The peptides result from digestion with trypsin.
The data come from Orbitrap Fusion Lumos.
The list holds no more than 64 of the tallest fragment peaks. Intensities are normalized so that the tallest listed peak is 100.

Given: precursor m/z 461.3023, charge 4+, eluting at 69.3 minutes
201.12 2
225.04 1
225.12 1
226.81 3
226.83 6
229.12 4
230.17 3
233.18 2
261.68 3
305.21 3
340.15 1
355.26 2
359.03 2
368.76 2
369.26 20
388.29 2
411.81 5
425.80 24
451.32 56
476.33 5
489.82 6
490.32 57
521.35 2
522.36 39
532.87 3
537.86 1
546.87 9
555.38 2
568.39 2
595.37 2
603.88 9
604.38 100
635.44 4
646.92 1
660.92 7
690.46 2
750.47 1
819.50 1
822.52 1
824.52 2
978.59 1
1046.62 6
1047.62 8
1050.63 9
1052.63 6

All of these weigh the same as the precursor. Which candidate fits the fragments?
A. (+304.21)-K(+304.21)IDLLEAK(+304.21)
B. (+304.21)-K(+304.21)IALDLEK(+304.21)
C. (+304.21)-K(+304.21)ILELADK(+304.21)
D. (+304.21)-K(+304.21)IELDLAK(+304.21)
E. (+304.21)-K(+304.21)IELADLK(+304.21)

D; (+304.21)-K(+304.21)IELDLAK(+304.21). In terms of matched b and y ions, the counts are 6 for A, 3 for B, 5 for C, 11 for D and 6 for E.

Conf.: high
Peaks accounted for: 201.12 [int. LD-28] | 229.12 [int. LD] | 261.68 [y2(2+)] | 305.21 [whole tag] | 369.26 [b1(2+)] | 425.80 [b2(2+)] | 451.32 [y1] | 490.32 [b3(2+)] | 522.36 [y2] | 537.86 [b4-18(2+)] | 546.87 [b4(2+)] | 595.37 [b5-18(2+)] | 604.38 [b5(2+)] | 635.44 [y3] | 660.92 [b6(2+)] | 750.47 [y4]